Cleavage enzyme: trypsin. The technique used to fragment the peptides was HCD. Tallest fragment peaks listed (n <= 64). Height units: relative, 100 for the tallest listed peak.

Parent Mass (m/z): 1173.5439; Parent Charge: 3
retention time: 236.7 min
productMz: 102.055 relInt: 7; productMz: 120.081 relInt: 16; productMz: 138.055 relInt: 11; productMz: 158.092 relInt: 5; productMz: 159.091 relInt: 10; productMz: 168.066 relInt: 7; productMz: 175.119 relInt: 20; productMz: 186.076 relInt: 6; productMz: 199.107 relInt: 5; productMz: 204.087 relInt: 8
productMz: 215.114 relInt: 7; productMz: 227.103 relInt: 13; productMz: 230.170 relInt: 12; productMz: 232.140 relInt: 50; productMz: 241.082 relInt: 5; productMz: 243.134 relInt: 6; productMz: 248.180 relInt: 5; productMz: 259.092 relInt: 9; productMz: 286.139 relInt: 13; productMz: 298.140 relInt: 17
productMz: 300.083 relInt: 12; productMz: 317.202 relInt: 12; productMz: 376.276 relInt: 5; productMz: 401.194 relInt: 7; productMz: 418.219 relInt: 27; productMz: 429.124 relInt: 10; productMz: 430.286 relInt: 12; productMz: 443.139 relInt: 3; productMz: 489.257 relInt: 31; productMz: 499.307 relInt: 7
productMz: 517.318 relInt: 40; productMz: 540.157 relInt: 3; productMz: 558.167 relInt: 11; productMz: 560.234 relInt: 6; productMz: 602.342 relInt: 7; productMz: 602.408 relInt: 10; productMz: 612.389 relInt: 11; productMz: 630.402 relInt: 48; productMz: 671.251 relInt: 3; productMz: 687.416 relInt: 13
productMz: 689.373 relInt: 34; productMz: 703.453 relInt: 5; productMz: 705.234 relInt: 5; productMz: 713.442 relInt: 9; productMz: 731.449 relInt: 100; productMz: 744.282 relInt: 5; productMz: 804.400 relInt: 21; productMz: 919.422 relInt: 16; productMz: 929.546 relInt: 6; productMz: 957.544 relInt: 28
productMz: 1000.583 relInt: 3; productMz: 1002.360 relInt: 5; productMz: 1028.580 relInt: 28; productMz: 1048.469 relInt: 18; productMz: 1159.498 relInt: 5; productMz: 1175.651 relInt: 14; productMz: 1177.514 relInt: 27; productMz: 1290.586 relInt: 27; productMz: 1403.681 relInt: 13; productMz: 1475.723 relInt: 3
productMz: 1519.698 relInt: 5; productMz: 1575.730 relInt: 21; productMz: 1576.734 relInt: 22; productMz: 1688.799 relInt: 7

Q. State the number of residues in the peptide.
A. Residue count: 29.

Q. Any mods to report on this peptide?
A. Yes, a TMT 6/10/11-plex tag on the N-terminus and phosphorylation on S11.

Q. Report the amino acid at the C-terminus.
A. R = arginine.

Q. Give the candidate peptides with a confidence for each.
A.
1) (tmt)-SLSITPEAFDS(ph)DEELGDILEEDDSLAWGR	99%

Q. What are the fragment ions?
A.
102.055,immonium E
120.081,immonium F
158.092,y1-NH3
159.091,immonium W
175.119,y1
199.107,internal-TP
215.114,y2-NH3
227.103,internal-PE
230.170,cleaved tag
232.140,y2
241.082,internal-EE-H2O
243.134,internal-EL
259.092,internal-EE
286.139,internal-LGD
298.140,internal-PEA
317.202,b1
401.194,y3-NH3
418.219,y3
430.286,b2
489.257,y4
499.307,b3-H2O
517.318,b3
560.234,internal-PEAFD
602.342,y5
602.408,a4
612.389,b4-H2O
630.402,b4
689.373,y6
703.453,a5
713.442,b5-H2O
731.449,b5
804.400,y7
919.422,y8
929.546,a7
957.544,b7
1000.583,a8
1028.580,b8
1048.469,y9
1159.498,y10-H2O
1175.651,b9
1177.514,y10
1290.586,y11
1403.681,y12
1575.730,y14
1576.734,y14 13C
1688.799,y15

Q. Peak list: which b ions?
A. b1, b2, b3, b4, b5, b7, b8 and b9.

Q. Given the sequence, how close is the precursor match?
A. By calculation the m/z is 1173.5361, which means an error of +6.7 ppm.